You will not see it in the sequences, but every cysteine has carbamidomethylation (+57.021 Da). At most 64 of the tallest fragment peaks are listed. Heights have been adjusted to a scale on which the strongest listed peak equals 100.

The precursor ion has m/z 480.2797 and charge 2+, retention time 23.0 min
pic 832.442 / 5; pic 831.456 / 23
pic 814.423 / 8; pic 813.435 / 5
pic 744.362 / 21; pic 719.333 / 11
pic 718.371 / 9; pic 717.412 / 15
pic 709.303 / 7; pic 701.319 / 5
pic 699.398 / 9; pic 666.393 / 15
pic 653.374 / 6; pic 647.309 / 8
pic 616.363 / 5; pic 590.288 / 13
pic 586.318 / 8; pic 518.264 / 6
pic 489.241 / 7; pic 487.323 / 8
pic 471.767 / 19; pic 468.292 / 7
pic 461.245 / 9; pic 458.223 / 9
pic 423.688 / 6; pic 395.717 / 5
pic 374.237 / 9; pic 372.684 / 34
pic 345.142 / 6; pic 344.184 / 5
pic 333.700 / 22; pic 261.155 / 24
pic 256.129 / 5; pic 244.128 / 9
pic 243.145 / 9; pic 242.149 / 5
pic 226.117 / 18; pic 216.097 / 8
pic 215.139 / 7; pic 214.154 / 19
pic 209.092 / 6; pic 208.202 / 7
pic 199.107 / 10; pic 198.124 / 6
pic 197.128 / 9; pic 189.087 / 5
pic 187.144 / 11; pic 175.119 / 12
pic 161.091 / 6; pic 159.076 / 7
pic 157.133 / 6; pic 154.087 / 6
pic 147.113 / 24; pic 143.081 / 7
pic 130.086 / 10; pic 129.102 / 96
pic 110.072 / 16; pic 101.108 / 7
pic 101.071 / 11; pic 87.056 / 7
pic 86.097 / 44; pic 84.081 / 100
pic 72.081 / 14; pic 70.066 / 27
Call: KNTELLNK
How sure: firm, 99%
Calculated mass: 958.5447 Da
Precursor mass error: +0.1 ppm
Protein: ABC transporter substrate-binding protein (RAM_46500, A0A9R0P7Q8)
Organism: Amycolatopsis mediterranei
Peaks accounted for:
pic 832.442 / 5 [n/a]; pic 831.456 / 23 [y7]
pic 814.423 / 8 [y7-NH3]; pic 813.435 / 5 [n/a]
pic 744.362 / 21 [n/a]; pic 719.333 / 11 [n/a]
pic 718.371 / 9 [n/a]; pic 717.412 / 15 [y6]
pic 709.303 / 7 [n/a]; pic 701.319 / 5 [n/a]
pic 699.398 / 9 [b6]; pic 666.393 / 15 [n/a]
pic 653.374 / 6 [n/a]; pic 647.309 / 8 [n/a]
pic 616.363 / 5 [y5]; pic 590.288 / 13 [n/a]
pic 586.318 / 8 [b5]; pic 518.264 / 6 [n/a]
pic 489.241 / 7 [n/a]; pic 487.323 / 8 [y4]
pic 471.767 / 19 [precursor-NH3++]; pic 468.292 / 7 [n/a]
pic 461.245 / 9 [n/a]; pic 458.223 / 9 [int NTEL]
pic 423.688 / 6 [n/a]; pic 395.717 / 5 [n/a]
pic 374.237 / 9 [y3]; pic 372.684 / 34 [n/a]
pic 345.142 / 6 [int NTE]; pic 344.184 / 5 [n/a]
pic 333.700 / 22 [n/a]; pic 261.155 / 24 [y2]
pic 256.129 / 5 [n/a]; pic 244.128 / 9 [y2-NH3]
pic 243.145 / 9 [b2]; pic 242.149 / 5 [n/a]
pic 226.117 / 18 [b2-NH3]; pic 216.097 / 8 [n/a]
pic 215.139 / 7 [n/a]; pic 214.154 / 19 [n/a]
pic 209.092 / 6 [n/a]; pic 208.202 / 7 [n/a]
pic 199.107 / 10 [n/a]; pic 198.124 / 6 [n/a]
pic 197.128 / 9 [n/a]; pic 189.087 / 5 [n/a]
pic 187.144 / 11 [n/a]; pic 175.119 / 12 [n/a]
pic 161.091 / 6 [n/a]; pic 159.076 / 7 [n/a]
pic 157.133 / 6 [n/a]; pic 154.087 / 6 [n/a]
pic 147.113 / 24 [y1]; pic 143.081 / 7 [n/a]
pic 130.086 / 10 [y1-NH3]; pic 129.102 / 96 [y1-H2O]
pic 110.072 / 16 [n/a]; pic 101.108 / 7 [a1]
pic 101.071 / 11 [n/a]; pic 87.056 / 7 [immonium N]
pic 86.097 / 44 [immonium L/I]; pic 84.081 / 100 [immonium K-NH3]
pic 72.081 / 14 [n/a]; pic 70.066 / 27 [n/a]

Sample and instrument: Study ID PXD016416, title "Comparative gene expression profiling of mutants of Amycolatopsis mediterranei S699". Sample from Amycolatopsis mediterranei S699. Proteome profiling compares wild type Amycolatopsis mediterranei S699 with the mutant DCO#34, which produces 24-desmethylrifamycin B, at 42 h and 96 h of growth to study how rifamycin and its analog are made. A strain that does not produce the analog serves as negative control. Sample details: material: cells. Peptides were produced with trypsin as the protease. Run on Q Exactive.